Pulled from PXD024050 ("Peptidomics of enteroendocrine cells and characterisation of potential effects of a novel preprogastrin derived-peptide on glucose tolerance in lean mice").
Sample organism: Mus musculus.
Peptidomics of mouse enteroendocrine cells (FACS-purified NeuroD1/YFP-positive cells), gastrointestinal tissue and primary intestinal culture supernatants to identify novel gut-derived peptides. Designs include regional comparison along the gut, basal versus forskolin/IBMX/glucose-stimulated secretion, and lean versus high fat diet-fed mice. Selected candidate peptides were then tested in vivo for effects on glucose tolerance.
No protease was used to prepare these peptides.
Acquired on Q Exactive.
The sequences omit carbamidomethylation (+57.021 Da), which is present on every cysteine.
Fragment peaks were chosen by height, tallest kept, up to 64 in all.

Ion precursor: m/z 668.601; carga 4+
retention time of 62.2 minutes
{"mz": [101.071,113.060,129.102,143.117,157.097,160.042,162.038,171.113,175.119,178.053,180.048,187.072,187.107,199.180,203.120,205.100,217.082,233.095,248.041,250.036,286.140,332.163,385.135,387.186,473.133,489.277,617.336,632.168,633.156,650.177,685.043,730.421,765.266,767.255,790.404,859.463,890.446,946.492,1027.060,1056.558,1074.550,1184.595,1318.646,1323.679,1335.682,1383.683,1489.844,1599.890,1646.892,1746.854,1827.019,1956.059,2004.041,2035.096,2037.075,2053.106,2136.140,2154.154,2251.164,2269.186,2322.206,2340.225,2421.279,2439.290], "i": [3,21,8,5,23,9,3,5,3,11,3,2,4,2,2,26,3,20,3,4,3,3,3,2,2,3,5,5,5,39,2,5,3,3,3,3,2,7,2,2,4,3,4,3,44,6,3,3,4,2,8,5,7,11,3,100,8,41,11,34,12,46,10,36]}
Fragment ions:
* 175.119 = y(1)
* 489.277 = y(4)
* 617.336 = y(5)
* 730.421 = y(6)
* 859.463 = y(7)
* 946.492 = y(8)
* 1074.550 = y(9)
* 1599.890 = y(13)
* 1827.019 = y(15)
* 1956.059 = y(16)
* 2053.106 = y(17)
* 1027.060 = y(17)^2
* 685.043 = y(17)^3
* 2154.154 = y(18)
* 2269.186 = y(19)
* 2340.225 = y(20)
* 2439.290 = y(21)
* 233.095 = b(2)
* 332.163 = b(3)
* 1184.595 = y(10)-H2O
* 2035.096 = y(17)-H2O
* 2136.140 = y(18)-H2O
* 2251.164 = y(19)-H2O
* 2322.206 = y(20)-H2O
* 2421.279 = y(21)-H2O
* 1323.679 = b(12)-H2O
* 205.100 = a(2)
* 143.117 = int. VA-CO
* 171.113 = int. VA
* 187.072 = int. AD
* 217.082 = int. DT
* 286.140 = int. VAD
* 387.186 = int. VADT
* 101.071 = Q immonium
Peptide call: TMVADTPENLRLKQQSELQSQVR, secure, 99%
Calculated monoisotopic mass: 2670.3759 Da | Intensity explained: 65% | Cleavages seen: 15 of 22 | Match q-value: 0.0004 | Protein's organism: Mus musculus | Observed mass: 2670.375 Da | Stretches of unproven order: T1-M2, N9-L10, R11-Q14, S20-V22